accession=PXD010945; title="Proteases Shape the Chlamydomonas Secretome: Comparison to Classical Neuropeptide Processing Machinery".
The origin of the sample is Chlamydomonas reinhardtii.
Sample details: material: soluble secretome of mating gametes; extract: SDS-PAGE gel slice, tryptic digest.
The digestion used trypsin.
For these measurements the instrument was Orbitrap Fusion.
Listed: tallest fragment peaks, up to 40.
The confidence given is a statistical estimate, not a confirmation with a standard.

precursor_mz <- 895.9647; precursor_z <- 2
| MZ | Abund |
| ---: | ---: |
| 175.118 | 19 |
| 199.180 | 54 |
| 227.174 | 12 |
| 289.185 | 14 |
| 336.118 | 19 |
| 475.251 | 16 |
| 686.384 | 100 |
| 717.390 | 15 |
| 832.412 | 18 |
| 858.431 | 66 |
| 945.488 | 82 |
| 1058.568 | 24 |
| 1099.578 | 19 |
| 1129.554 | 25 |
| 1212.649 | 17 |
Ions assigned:
y3 +AAK: 289.19
y5 +AD: 475.25
y7 +IE: 717.39
y8 +D: 832.41
y9 +L: 945.49
y10 +I: 1058.57
b2 +IL: 227.17
a2: 199.18
Best match: ILGSM(+15.99)NTILDIEADAAK
Chance of being right: 90%
Also possible: none
Chemical formula: C76H131N19O28S
Theoretical neutral mass: 1789.9132 Da
Precursor mass error: +0.9 ppm
Explained intensity: 47%
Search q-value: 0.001
Protein: Uncharacterized protein (CHLRE_01g025100v5, A8HQ44)
Location: 39-55
Order not fixed by the main ion series: G3-T7, I11-E12, A13-D14, A15-K17